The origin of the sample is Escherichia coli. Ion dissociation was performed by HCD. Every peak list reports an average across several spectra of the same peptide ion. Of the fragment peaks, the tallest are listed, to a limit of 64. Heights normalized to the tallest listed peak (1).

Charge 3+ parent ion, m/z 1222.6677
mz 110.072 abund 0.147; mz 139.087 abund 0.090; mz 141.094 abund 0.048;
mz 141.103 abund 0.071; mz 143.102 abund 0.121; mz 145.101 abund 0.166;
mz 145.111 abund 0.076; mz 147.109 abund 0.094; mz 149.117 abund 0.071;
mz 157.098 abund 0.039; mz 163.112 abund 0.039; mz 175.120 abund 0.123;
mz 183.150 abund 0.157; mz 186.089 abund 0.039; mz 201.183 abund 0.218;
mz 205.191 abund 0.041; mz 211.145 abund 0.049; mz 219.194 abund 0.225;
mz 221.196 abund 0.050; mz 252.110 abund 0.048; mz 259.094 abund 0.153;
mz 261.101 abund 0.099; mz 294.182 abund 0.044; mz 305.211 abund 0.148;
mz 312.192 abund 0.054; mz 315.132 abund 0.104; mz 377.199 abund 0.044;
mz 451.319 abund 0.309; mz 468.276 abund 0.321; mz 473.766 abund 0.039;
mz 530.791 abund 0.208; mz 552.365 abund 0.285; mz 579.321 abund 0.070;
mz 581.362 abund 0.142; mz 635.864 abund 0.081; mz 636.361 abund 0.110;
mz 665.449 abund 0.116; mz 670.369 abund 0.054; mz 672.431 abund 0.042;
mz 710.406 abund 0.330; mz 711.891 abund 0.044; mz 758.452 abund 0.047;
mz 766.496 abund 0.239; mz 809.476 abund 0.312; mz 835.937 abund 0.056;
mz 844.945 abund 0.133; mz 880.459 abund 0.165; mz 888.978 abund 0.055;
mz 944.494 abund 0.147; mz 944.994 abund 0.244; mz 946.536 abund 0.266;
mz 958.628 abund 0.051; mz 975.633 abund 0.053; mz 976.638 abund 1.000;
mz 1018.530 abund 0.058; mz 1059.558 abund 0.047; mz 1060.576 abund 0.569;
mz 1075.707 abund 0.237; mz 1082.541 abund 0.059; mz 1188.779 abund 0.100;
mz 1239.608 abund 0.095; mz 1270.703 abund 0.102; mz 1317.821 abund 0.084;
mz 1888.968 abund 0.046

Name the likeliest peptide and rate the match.
#1 [iTRAQ8plex]-YIEVHNPLSTTEAQFEGQEIVPITLTK[iTRAQ8plex] | 99%

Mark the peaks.
imm. H: 110.072
internal PL-CO: 183.150
internal GQ: 186.089
internal PL: 211.145
internal HN: 252.110
internal PIT-H2O: 294.182
whole tag: 305.211
internal PIT: 312.192
internal EGQ: 315.132
y1: 451.319
b1: 468.276
b5^2: 473.766
b6^2: 530.791
y2: 552.365
b7^2: 579.321
b2: 581.362
b8^2: 635.864
b8^2 iso1: 636.361
y3: 665.449
b9-H2O^2: 670.369
b3: 710.406
y4: 766.496
b4: 809.476
b12-H2O^2: 835.937
b12^2: 844.945
b13^2: 880.459
b14^2: 944.494
b14^2 iso1: 944.994
b5: 946.536
y6-H2O: 958.628
y6: 976.638
b6: 1060.576
y7: 1075.707
b16^2: 1082.541
y8: 1188.779
b19^2: 1239.608
b8: 1270.703
y9: 1317.821

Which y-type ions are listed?
y1, y2, y3, y4, y6, y7, y8 and y9.

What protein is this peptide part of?
Probable L,D-transpeptidase YbiS (ybiS, P0AAX8), residues 249 to 275.